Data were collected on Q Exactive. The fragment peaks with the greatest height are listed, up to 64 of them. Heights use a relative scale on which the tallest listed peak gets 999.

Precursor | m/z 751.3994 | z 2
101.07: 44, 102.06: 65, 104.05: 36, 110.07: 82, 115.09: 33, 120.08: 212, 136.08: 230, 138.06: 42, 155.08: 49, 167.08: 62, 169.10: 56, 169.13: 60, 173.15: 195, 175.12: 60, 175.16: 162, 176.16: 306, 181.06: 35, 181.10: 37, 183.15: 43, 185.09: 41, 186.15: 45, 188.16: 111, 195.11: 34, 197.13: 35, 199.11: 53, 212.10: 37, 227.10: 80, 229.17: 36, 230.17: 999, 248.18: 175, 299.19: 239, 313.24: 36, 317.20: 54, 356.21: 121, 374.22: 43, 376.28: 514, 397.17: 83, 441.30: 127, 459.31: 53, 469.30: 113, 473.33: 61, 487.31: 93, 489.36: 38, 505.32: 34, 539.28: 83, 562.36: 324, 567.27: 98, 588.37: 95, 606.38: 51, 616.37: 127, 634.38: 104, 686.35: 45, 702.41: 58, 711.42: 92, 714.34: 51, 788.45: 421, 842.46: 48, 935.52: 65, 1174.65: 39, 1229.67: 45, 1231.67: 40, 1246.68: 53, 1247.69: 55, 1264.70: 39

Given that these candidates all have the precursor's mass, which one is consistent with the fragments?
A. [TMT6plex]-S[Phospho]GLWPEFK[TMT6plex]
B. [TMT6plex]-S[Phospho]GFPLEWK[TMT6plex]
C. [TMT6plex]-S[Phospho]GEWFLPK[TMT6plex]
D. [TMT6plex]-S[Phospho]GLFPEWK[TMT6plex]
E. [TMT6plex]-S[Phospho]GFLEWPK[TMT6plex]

Choose D, [TMT6plex]-S[Phospho]GLFPEWK[TMT6plex].

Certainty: 0.99
Assigned peaks: 102.06 = imm(E); 120.08 = imm(F); 230.17 = whole tag; 356.21 = b2-98; 376.28 = y1; 397.17 = b1; 469.30 = b3-98; 539.28 = a3; 562.36 = y2; 567.27 = b3; 616.37 = b4-98; 686.35 = a4; 702.41 = precursor-98^2; 714.34 = b4; 788.45 = y4; 842.46 = b6-98; 935.52 = y5